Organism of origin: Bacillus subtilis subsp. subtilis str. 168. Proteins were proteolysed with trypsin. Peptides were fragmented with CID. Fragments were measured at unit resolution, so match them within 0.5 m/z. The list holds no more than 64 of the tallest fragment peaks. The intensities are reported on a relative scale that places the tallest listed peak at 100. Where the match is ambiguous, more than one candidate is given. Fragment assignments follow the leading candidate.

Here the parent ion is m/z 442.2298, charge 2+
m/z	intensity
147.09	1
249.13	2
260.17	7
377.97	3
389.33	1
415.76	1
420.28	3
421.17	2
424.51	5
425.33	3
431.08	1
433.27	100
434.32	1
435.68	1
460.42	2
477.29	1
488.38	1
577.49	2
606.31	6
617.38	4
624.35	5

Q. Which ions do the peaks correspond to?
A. 260.17 -> y2; 389.33 -> y3; 617.38 -> y5; 377.97 -> y6++; 624.35 -> b5; 477.29 -> b4-H2O; 606.31 -> b5-H2O; 433.27 -> parent-H2O++

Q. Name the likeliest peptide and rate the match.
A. EHEVEIK (0.99)

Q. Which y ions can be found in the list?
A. y2, y3, y5 and y6.